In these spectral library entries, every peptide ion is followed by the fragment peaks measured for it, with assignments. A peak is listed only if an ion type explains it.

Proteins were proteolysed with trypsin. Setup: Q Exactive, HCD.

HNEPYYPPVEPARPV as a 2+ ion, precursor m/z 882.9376
234.099|0.04 b2-18
235.083|0.15 b2-17
252.109|0.52 b2
363.142|0.65 b3-18
381.149|0.24 b3
423.223|0.08 internal-PPVE
539.329|0.29 y5
641.266|0.06 b5
804.336|0.12 b6
864.489|0.14 y8
944.519|0.08 y9-17
961.545|1.00 y9
1124.598|0.15 y10
1287.652|0.06 y11
1384.720|0.87 y12
1513.777|0.19 y13
1627.796|0.12 y14
Assignment confidence: 99%

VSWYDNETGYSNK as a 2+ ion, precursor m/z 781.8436
187.109|0.10 b2
244.093|0.16 internal-NE
244.130|0.20 y2-17
246.124|0.52 internal-SW-28
256.108|0.19 internal-SW-18
261.156|0.43 y2
274.118|0.49 internal-SW
331.162|0.10 y3-17
345.145|0.09 internal-NET
348.190|0.95 y3
355.177|0.61 b3-18
365.149|0.09 internal-YSN
511.252|0.56 y4
568.276|0.78 y5
669.320|1.00 y6
798.362|0.16 y7
912.413|0.70 y8
1027.439|0.93 y9
1190.499|0.81 y10
Assignment confidence: 99%

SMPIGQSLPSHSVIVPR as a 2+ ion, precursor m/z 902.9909
272.173|0.15 y2
371.238|0.06 y3
396.225|0.15 internal-PIGQ
496.283|0.06 y9^2
583.387|0.05 y5
670.427|0.07 y6
991.570|1.00 y9
1104.655|0.16 y10
1191.693|0.23 y11
1376.771|0.30 y13
Assignment confidence: 99%